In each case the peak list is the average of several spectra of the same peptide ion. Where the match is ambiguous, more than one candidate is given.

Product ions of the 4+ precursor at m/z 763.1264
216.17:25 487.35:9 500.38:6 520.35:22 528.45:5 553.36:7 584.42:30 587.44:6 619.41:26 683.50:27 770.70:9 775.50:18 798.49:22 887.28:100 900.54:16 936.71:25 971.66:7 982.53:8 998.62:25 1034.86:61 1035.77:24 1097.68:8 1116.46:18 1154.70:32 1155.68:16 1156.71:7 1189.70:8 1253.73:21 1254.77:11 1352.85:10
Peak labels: 584.42 (y6), 683.50 (y7 +V), 798.49 (y8 +D), 998.62 (y10 +VT), 1097.68 (y11 +V), 1154.70 (y12 +G), 1253.73 (y13 +V), 1352.85 (y14 +V), 887.28 (y18++), 936.71 (y19++ +V), 1034.86 (y21++ +PV), 1116.46 (y22++ +Y), 1189.70 (y23++ +M[+15.9949]), 487.35 (b4), 982.53 (b8), 1155.68 (y12 M+1), 1254.77 (y13 M+1)
First choice: NEWGNAM[+15.9949]YPVVPGHEVVGVVTDVGHGVSK (fairly confident) or NEW[+15.9949]GNAMYPVVPGHEVVGVVTDVGHGVSK (doubtful)
Localization is not certain.
Modifications: oxidation on M7; Monoisotopic mass: 3048.4764 Da; Intensity explained: 71%

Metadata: The origin of the sample is Zea mays. Peptides were fragmented with HCD. Low-resolution MS/MS; allow 0.5 m/z on fragment masses.